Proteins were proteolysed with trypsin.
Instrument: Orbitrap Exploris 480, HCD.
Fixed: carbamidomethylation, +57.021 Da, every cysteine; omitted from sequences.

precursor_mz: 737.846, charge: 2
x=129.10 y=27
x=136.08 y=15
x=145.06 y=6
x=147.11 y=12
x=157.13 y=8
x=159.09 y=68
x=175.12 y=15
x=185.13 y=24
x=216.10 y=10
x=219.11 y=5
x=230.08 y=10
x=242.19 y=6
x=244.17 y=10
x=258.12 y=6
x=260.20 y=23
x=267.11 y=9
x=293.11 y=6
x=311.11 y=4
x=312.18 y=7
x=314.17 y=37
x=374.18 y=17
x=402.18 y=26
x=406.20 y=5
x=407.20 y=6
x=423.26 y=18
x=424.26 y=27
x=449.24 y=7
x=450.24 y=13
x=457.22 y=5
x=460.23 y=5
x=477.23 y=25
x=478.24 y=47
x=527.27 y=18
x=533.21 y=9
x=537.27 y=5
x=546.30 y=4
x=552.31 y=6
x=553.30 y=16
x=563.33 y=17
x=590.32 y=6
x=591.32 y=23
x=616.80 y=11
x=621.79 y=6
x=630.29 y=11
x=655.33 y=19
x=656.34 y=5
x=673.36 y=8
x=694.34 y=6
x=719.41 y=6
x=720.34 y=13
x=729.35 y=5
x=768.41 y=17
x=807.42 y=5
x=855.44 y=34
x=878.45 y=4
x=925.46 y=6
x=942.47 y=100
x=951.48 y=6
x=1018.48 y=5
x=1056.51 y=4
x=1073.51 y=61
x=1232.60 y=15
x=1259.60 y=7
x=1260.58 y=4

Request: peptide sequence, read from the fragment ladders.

For the precursor at m/z 737.846 in charge state 2+, the neutral mass is 1473.677 Da.

Start at 19.018 (water plus a proton) and follow the y series from the C-terminus:
y1 175.12: +156.10 = R
y2 312.18: +137.06 = H
y4 527.27: +215.09 = a gap that may be N + T, or Q + S (this step gives no order)
y5 655.33: +128.06 = Q
y6 768.41: +113.08 = L/I
y7 855.44: +87.03 = S
y8 942.47: +87.03 = S
y9 1073.51: +131.04 = M
y10 1259.60: +186.09 = W
MH+ - last y ion: 215.08 = a gap that may be N + T, or Q + S (this step gives no order)

b-ion series, N-terminus onward, starting at 1.007 (a proton):
b2 145.06: +144.05 = a gap that may be G + S (this step gives no order)
b3 216.10: +71.04 = A
b4 402.18: +186.08 = W
b5 533.21: +131.03 = M

From these steps alone: (144.05 Da)AWMSSLQ(215.09 Da)HR. Mass does not tell L from I, so L stands for either.

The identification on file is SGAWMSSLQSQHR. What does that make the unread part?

144.05 Da is SG, whose residues add up to 144.053.
215.09 Da is SQ, whose residues add up to 215.091.
The whole peptide comes to 1473.678 Da, against 1473.677 measured.

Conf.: high, 99%
Peak annotations: 145.06 is b2; 159.09 is immonium W; 175.12 is y1; 216.10 is b3; 258.12 is int AW; 312.18 is y2; 374.18 is a4; 402.18 is b4; 527.27 is y4; 533.21 is b5; 537.27 is y9(2+); 621.79 is y10-17(2+); 630.29 is y10(2+); 655.33 is y5; 768.41 is y6; 855.44 is y7; 925.46 is y8-17; 942.47 is y8; 1073.51 is y9; 1259.60 is y10